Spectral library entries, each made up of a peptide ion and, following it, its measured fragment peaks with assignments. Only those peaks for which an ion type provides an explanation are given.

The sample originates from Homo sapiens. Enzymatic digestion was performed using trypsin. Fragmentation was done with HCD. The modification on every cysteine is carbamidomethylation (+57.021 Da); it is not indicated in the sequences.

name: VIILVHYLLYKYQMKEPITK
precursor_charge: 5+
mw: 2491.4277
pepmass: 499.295
(110.072, 37) "imm. H" | (129.103, 53) "y1-18" | (130.087, 13) "y1-17" | (136.077, 35) "imm. Y" | (147.114, 15) "y1" | (183.150, 10) "internal PI-28" |
(185.166, 100) "a2" | (199.182, 64) "internal II-28" | (209.141, 8) "internal VH-28" | (211.146, 7) "internal PI" | (213.161, 21) "b2" | (227.177, 27) "internal II" |
(230.151, 14) "y2-18" | (237.136, 38) "internal VH" | (248.162, 37) "y2" | (249.162, 21) "internal YL-28" | (273.136, 16) "internal HY-28" | (277.156, 14) "internal YL" |
(292.131, 8) "internal YQ" | (292.167, 13) "internal YK" | (301.131, 32) "internal HY" | (312.194, 6) "internal PIT" | (350.221, 20) "internal LVH" | (390.240, 9) "internal YLL" |
(400.200, 19) "internal VHY" | (414.216, 9) "internal HYL" | (458.300, 50) "y4" | (463.304, 6) "internal ILVH" | (513.285, 13) "internal LVHY" | (527.301, 12) "internal HYLL" |
(587.345, 9) "y5" | (633.353, 10) "y10^2" | (652.358, 25) "y15^3" | (685.380, 6) "y16^3" | (714.887, 14) "y11^2" | (771.429, 12) "y12^2" |
(827.970, 15) "y13^2" | (828.471, 19) "y7-18" | (846.477, 15) "y7" | (909.503, 25) "y14^2" | (957.514, 7) "y8-17" | (974.537, 8) "y8" |
(978.031, 5) "y15^2" | (1137.601, 17) "y9"
Confidence: 0.99

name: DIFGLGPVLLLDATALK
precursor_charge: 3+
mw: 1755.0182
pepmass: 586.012
(120.081, 18) "imm. F" | (127.086, 3) "internal GP-28" | (129.102, 3) "y1-18" | (130.086, 4) "y1-17" | (147.113, 7) "y1" | (155.081, 8) "internal GP" |
(169.133, 10) "internal PV-28" | (197.128, 6) "internal PV" | (199.180, 11) "internal LL-28" | (201.123, 100) "a2" | (205.097, 5) "internal FG" | (227.175, 5) "internal LL" |
(229.117, 26) "b2" | (254.149, 10) "internal GPV" | (260.197, 9) "y2" | (288.120, 3) "internal DAT" | (310.213, 4) "internal PVL" | (318.180, 4) "internal IFG" |
(331.233, 8) "y3" | (359.155, 6) "internal DATA" | (367.232, 7) "internal LGPV" | (432.281, 8) "y4" | (433.207, 13) "b4" | (503.318, 20) "y5" |
(518.297, 5) "a5" | (546.290, 6) "b5" | (575.319, 3) "a6" | (577.360, 4) "y11^2" | (603.311, 10) "b6" | (618.344, 54) "y6" |
(731.426, 63) "y7" | (781.427, 5) "b8-18" | (799.430, 8) "b8" | (844.510, 44) "y8" | (894.506, 4) "b9-18" | (912.521, 6) "b9" |
(957.594, 22) "y9" | (1025.603, 2) "b10" | (1056.659, 5) "y10" | (1153.712, 6) "y11" | (1210.737, 8) "y12"
Confidence: 0.99

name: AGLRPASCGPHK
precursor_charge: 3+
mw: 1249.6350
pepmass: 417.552
(101.071, 26) "a2" | (110.071, 28) "imm. H" | (112.087, 5) "imm. R-17" | (129.066, 20) "b2" | (129.102, 28) "y1-18" | (130.086, 14) "y1-17" |
(133.043, 13) "imm. C(cam)" | (147.113, 20) "y1" | (248.159, 13) "b5^2" | (266.161, 8) "y2-18" | (284.172, 12) "y2" | (292.140, 5) "internal GPH" |
(327.216, 12) "internal GLR" | (381.224, 9) "y3" | (398.251, 10) "b4" | (438.243, 14) "y4" | (505.253, 10) "y9^2" | (538.346, 7) "a6" |
(552.790, 6) "y10-18^2" | (561.794, 24) "y10^2" | (566.340, 10) "b6" | (581.304, 19) "y11-18^2" | (590.306, 100) "y11^2" | (598.275, 10) "y5" |
(635.366, 5) "b7-18" | (653.373, 9) "b7" | (685.309, 8) "y6" | (853.398, 13) "y8"
Confidence: 0.99

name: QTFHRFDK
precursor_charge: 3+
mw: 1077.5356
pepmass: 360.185
(101.071, 7) "a1" | (110.071, 44) "imm. H" | (112.087, 5) "imm. R-17" | (120.080, 97) "imm. F" | (129.102, 38) "y1-18" | (130.086, 34) "y1-17" |
(147.113, 26) "y1" | (212.101, 9) "b2-18" | (262.138, 4) "y2" | (283.158, 21) "y4^2" | (283.819, 6) "y6^3" | (317.499, 4) "y7^3" |
(326.668, 6) "b5-18^2" | (327.159, 10) "b5-17^2" | (342.682, 14) "y5-18^2" | (343.176, 12) "y5-17^2" | (351.687, 77) "y5^2" | (354.182, 56) "p-18^3" |
(354.511, 100) "p-17^3" | (409.206, 12) "y3" | (416.708, 5) "y6-17^2" | (419.203, 13) "internal RFD" | (425.220, 49) "y6^2" | (457.715, 30) "b7-18^2" |
(458.211, 36) "b7-17^2" | (466.721, 22) "b7^2" | (475.746, 15) "y7^2" | (497.218, 7) "b4-17" | (548.279, 6) "y4-17" | (556.262, 14) "internal HRFD" |
(565.310, 15) "y4" | (685.336, 8) "y5-17" | (702.367, 20) "y5"
Confidence: 0.99